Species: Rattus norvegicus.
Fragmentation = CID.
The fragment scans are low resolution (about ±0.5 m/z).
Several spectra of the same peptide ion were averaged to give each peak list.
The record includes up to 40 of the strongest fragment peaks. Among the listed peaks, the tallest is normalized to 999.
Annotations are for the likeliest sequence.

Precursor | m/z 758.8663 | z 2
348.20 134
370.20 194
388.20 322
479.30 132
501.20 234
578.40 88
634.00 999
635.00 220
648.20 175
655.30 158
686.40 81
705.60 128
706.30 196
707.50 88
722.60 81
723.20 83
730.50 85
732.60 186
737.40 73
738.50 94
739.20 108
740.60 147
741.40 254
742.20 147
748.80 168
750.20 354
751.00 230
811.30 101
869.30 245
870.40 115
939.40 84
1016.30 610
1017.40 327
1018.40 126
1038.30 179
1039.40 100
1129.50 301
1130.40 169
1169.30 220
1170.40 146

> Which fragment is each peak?
ion	m/z
y3+	348.20
y4+	479.30
y5+	578.40
y6+	706.30
y7+	869.30
y8+	1016.30
y9+	1129.50
y10++	634.00
b3+	388.20
b4+	501.20
b5+	648.20
b6+	811.30
b7+	939.40
b8+	1038.30
b9+	1169.30
b3-H2O+	370.20
precursor-H2O++	750.20
y7+ 13C	870.40
y8+ 13C	1017.40
b8+ 13C	1039.40
y9+ 13C	1130.40
b9+ 13C	1170.40

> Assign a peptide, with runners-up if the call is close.
SYHIFYQVMSNK (prob. 0.99)

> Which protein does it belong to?
Myosin-4 (Myh4, Q29RW1), residues 285 to 296.

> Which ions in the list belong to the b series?
b3, b4, b5, b6, b7, b8 and b9.

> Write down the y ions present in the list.
y3, y4, y5, y6, y7, y8, y9 and y10.